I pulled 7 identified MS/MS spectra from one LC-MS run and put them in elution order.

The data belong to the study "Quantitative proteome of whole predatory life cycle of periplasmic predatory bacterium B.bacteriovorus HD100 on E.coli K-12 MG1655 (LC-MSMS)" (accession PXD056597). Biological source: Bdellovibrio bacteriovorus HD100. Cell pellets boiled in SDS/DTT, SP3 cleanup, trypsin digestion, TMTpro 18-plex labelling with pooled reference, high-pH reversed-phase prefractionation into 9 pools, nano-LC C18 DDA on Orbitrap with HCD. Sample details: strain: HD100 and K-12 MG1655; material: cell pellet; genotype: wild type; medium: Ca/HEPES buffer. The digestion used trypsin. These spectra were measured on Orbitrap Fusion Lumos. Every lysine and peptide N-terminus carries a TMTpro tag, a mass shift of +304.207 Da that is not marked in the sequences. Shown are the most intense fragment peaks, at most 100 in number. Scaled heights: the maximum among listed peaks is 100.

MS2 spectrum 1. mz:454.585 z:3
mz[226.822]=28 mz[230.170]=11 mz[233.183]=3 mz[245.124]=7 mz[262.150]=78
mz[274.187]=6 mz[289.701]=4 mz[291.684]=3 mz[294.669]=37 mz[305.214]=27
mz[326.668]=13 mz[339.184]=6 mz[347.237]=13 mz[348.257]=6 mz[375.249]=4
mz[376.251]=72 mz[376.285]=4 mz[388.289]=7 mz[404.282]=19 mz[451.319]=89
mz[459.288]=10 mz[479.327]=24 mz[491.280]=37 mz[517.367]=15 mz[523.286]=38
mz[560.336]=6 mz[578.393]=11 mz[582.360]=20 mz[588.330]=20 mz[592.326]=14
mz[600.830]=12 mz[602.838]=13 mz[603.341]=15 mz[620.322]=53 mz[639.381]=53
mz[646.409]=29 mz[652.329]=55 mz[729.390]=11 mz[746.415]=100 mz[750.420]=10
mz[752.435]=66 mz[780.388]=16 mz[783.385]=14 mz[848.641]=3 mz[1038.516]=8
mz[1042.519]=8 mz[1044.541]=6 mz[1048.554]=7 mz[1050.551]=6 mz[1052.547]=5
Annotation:
451.319  y1 +K
582.360  y2 +M
291.684  y2²⁺
639.381  y3 +G
376.251  b1 +A
523.286  b2 +M[+15.9949]
652.329  b3 +E
780.388  b5 +AG
459.288  b2-CH4SO
588.330  b3-CH4SO
348.257  a1
305.214  whole tag
Peptide: AM[+15.9949]EAGMK
ID confidence: very strong, 99%
Close rivals: none
Mods: oxidation on M2 | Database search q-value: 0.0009 | Observed mass: 1360.733 Da

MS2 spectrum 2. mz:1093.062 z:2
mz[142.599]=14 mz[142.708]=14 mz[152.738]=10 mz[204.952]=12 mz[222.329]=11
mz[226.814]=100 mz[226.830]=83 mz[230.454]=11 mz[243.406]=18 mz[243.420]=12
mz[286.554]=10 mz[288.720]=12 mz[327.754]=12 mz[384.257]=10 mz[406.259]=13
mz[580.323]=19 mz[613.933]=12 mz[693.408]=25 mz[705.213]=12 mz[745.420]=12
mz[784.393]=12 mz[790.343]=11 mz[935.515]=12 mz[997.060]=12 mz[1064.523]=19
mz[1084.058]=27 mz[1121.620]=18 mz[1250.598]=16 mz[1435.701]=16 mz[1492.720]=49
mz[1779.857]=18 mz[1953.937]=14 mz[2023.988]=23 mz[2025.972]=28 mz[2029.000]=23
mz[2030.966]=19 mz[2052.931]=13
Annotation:
1064.523  y9
1250.598  y11 +SV
1435.701  y13 +GQ
1492.720  y14 +G
1779.857  y17 +SSI
406.259  b1 +T
580.323  b3 +SS
693.408  b4 +I
935.515  b7 +GGQ
1121.620  b9 +SV
1084.058  parent-H2O²⁺
Peptide: TSSIGGQSVSYNQVNSPR
ID confidence: strong, 90%
Close rivals: none
Mods: only the fixed ones | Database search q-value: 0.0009 | Observed mass: 2184.109 Da

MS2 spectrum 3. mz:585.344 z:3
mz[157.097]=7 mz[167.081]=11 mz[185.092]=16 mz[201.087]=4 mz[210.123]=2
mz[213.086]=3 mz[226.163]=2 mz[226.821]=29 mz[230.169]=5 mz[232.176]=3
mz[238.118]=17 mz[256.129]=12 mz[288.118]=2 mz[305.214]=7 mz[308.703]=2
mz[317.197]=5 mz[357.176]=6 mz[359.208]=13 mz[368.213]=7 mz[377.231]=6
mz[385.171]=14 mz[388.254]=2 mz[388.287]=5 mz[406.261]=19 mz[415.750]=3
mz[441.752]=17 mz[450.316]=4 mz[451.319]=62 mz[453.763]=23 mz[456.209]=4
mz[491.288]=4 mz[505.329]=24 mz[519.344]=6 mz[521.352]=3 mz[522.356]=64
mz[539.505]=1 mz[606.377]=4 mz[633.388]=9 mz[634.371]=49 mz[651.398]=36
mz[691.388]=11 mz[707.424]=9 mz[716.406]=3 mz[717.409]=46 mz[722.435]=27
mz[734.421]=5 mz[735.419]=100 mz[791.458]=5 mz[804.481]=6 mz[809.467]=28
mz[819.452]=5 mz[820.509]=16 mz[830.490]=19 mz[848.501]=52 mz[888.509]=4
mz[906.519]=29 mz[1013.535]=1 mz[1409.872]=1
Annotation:
451.319  y1 +K
226.163  y1²⁺
522.356  y2 +A
651.398  y3 +E
722.435  y4 +A
809.467  y5 +S
906.519  y6 +P
453.763  y6²⁺
406.261  b1 +T
505.329  b2 +V
634.371  b3 +E
735.419  b4 +T
848.501  b5 +L
633.388  y3-H2O
317.197  y3-H2O²⁺
791.458  y5-H2O
888.509  y6-H2O
717.409  b4-H2O
830.490  b5-H2O
606.377  a3
707.424  a4
820.509  a5
157.097  PS-CO internal
167.081  PS-H2O internal
185.092  PS internal
201.087  AE internal
238.118  PSA-H2O internal
256.129  PSA internal
288.118  SAE internal
385.171  PSAE internal
456.209  PSAEA internal
305.214  whole tag
Peptide: TVETLPSAEAK
ID confidence: very strong, 99%
Close rivals: none
Mods: only the fixed ones | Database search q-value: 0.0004 | Observed mass: 1753.010 Da

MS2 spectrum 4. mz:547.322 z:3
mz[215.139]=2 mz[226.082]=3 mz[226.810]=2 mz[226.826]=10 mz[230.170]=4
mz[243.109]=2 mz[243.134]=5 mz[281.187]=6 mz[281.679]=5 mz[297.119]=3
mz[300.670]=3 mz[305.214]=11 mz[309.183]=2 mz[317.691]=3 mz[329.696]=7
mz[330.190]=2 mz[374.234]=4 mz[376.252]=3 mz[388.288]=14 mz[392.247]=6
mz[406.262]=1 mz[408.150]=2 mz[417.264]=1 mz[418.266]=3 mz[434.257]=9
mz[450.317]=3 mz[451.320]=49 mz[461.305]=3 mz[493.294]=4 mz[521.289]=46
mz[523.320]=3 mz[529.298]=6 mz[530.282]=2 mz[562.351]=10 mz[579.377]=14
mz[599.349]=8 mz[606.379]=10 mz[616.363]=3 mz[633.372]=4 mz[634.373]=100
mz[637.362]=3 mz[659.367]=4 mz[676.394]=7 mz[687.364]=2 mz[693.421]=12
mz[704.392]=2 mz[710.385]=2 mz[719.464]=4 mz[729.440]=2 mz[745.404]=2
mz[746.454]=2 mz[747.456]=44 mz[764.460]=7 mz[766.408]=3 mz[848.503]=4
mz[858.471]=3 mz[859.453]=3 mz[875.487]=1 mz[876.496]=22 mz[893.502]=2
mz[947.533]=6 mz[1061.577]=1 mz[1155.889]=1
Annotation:
451.320  y1 +K
579.377  y2 +Q
693.421  y3 +N
764.460  y4 +A
893.502  y5 +E
392.247  b1 +S
521.289  b2 +E
634.373  b3 +L
747.456  b4 +L
876.496  b5 +E
947.533  b6 +A
1061.577  b7 +N
562.351  y2-NH3
281.679  y2-NH3²⁺
676.394  y3-NH3
875.487  y5-H2O
616.363  b3-H2O
729.440  b4-H2O
493.294  a2
606.379  a3
719.464  a4
848.503  a5
215.139  EL-CO internal
243.109  NQ internal
243.134  EL internal
305.214  whole tag
Peptide: SELLEANQK
ID confidence: very strong, 99%
Close rivals: none
Mods: only the fixed ones | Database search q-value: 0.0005 | Observed mass: 1638.944 Da

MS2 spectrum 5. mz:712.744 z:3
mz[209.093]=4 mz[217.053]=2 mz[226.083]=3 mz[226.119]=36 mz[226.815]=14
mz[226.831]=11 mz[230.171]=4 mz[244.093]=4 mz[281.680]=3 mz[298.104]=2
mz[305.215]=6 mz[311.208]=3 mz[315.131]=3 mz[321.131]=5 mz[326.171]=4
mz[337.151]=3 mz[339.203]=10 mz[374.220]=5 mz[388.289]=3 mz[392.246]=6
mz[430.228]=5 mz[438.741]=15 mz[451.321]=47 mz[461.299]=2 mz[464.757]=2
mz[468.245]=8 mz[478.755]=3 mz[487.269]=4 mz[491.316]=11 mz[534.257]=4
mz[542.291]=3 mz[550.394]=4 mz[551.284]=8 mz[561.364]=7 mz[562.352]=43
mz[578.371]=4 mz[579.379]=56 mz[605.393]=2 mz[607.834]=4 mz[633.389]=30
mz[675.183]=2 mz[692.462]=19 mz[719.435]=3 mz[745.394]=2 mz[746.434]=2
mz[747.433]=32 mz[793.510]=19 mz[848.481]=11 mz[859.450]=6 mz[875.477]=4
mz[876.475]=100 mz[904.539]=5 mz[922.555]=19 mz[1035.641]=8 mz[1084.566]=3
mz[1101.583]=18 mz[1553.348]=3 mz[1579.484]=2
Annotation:
451.321  y1 +K
579.379  y2 +Q
692.462  y3 +L
793.510  y4 +T
922.555  y5 +E
1035.641  y6 +I
392.246  b1 +S
491.316  b2 +V
562.352  b3 +A
633.389  b4 +A
747.433  b5 +N
876.475  b6 +E
1101.583  b8 +PQ
561.364  y2-H2O
281.680  y2-NH3²⁺
904.539  y5-H2O
859.450  b6-NH3
1084.566  b8-NH3
605.393  a4
719.435  a5
848.481  a6
226.083  NE-H2O internal
226.119  PQ internal
244.093  NE internal
315.131  ANE internal
339.203  PQI internal
468.245  EPQI internal
305.215  whole tag
Peptide: SVAANEPQIETLQK
ID confidence: very strong, 99%
Close rivals: none
Mods: only the fixed ones | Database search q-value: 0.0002 | Observed mass: 2135.210 Da

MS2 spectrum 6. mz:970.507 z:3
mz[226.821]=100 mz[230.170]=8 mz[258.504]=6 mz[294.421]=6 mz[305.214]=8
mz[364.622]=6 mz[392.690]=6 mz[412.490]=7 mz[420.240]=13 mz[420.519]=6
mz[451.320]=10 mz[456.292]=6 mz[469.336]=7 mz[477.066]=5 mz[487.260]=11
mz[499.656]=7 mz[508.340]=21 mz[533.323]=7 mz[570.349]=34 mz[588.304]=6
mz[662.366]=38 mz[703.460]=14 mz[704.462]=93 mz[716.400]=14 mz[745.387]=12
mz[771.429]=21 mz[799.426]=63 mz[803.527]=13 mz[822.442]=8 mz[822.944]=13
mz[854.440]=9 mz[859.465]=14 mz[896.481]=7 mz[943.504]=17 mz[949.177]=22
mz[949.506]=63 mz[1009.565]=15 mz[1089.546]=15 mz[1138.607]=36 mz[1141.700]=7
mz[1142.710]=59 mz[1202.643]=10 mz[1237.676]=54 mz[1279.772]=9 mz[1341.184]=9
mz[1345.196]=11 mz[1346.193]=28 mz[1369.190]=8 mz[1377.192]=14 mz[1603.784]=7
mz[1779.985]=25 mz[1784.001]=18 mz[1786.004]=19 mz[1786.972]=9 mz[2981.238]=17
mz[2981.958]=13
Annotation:
487.260  y4
588.304  y5 +T
859.465  y8 +GTL
1089.546  y10 +ET
1202.643  y11 +L
456.292  b3²⁺ +SSK
570.349  b5²⁺ +LD
716.400  b7²⁺ +YE
854.440  b9²⁺ +M[+15.9949]E
949.177  parent-CH4SO³⁺
305.214  whole tag
949.506  parent-CH4SO³⁺ isotope
Peptide: SSKLDYEM[+15.9949]ELETGTLTPSQR
ID confidence: strong, 90%
Close rivals: none
Mods: oxidation on M8 | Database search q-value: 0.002 | Observed mass: 2908.499 Da
Looks chimeric with: DLEHPIEVPVGK (2+), giving y1 451.320, y2 508.340, b2 533.323, b3 662.366, y4 704.462, b4 799.426, y5 803.527, b5 896.481, b6 1009.565, b7 1138.607, y8 1142.710, b8 1237.676, y9 1279.772

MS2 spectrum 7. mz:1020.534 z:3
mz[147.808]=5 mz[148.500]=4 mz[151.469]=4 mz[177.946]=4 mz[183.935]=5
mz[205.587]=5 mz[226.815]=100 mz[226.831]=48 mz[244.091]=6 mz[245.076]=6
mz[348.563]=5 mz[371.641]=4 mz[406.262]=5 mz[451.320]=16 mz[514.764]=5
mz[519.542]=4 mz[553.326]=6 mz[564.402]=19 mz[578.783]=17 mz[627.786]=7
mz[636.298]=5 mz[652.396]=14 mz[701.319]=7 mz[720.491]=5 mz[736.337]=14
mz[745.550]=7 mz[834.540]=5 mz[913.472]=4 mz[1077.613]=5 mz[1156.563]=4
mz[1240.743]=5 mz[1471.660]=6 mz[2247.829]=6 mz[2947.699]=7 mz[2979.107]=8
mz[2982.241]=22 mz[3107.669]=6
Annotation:
451.320  y1 +K
564.402  y2 +L
720.491  y4 +GV
834.540  y5 +N
1077.613  y7 +NE
406.262  b1 +T
553.326  b2 +F
652.396  b3 +V
913.472  b5 +NM[+15.9949]
1156.563  b7 +NE
1471.660  b10 +DEA
Peptide: TFVNM[+15.9949]NEDEAVVEALNENGVLK
ID confidence: very strong, 99%
Close rivals: none
Mods: oxidation on M5 | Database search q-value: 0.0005 | Observed mass: 3058.580 Da